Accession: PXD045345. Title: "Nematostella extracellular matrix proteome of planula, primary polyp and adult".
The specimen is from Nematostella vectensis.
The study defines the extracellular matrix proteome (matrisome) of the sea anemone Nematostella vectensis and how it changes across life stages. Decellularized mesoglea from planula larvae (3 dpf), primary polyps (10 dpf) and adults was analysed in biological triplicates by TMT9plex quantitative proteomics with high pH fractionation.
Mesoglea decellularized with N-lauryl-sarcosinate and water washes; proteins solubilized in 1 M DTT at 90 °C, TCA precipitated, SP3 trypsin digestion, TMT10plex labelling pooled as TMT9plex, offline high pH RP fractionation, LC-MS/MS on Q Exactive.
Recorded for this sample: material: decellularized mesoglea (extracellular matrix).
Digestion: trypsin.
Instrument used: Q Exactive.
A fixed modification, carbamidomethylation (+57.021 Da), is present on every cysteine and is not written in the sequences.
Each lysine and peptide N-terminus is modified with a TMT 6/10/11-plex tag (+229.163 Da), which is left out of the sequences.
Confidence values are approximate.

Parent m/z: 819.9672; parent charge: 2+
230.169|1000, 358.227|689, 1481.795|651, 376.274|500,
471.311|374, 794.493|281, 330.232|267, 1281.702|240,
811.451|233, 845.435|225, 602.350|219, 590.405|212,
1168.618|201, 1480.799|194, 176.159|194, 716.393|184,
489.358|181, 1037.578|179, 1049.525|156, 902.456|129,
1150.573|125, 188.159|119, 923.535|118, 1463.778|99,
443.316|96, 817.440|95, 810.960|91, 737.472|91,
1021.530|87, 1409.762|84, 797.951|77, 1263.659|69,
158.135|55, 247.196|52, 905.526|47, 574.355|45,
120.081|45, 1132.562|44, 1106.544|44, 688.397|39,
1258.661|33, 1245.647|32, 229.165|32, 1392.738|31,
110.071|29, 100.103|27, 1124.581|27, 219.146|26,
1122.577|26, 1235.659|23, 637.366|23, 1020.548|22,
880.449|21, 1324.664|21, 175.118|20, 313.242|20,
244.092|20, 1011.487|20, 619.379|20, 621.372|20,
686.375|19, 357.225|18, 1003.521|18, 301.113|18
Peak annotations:
120.081,F immonium
230.169,tag ion
244.092,NE internal
301.113,NEG internal
330.232,a1
358.227,b1
376.274,y1
443.316,a2
471.311,b2
489.358,y2
574.355,a3
590.405,y3
602.350,b3
688.397,a4
716.393,b4
737.472,y4
794.493,y5
810.960,precursor-H2O²⁺
811.451,precursor-NH3²⁺
817.440,a5
845.435,b5
902.456,b6
905.526,y6-H2O
923.535,y6
1020.548,y7-NH3
1021.530,a7
1037.578,y7
1049.525,b7
1122.577,a8
1132.562,b8-H2O
1150.573,b8
1168.618,y8
1235.659,a9
1245.647,b9-H2O
1263.659,b9
1281.702,y9
Top hit: QLMNEGFTLK
How sure: 99%
Calculated mass: 1637.9217 Da | Error: -1.1 ppm | Explained intensity: 76% | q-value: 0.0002 | Observed mass: 1637.920 Da | Residues whose order the peaks leave open: none